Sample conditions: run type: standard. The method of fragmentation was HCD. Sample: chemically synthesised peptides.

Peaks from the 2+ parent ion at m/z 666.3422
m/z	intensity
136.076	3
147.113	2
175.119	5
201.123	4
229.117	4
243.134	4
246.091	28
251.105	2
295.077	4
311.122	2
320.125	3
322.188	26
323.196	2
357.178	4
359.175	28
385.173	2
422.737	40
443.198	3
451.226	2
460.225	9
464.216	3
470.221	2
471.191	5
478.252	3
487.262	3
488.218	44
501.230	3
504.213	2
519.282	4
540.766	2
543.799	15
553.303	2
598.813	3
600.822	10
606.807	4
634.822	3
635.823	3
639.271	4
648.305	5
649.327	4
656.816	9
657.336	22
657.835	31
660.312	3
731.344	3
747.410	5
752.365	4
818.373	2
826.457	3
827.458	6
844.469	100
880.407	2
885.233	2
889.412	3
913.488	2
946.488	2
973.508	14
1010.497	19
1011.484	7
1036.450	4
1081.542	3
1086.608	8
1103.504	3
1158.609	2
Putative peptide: MNLEPPKAEFR (prob. 99%)
Modified residues: none
Monoisotopic mass: 1330.6704 Da
Mass error: -0.4 ppm
Peak labels: 175.119: y1 | 322.188: y2 | 451.226: y3 | 747.410: y6 | 844.469: y7 | 422.737: y7++ | 973.508: y8 | 487.262: y8++ | 543.799: y9++ | 600.822: y10++ | 246.091: b2 | 359.175: b3 | 488.218: b4 | 1010.497: b9 | 826.457: y7-H2O | 478.252: y8-H2O++ | 471.191: b4-NH3 | 460.225: a4 | 657.336: precursor-H2O++ | 657.835: precursor-NH3++ | 243.134: LE internal | 357.178: NLE internal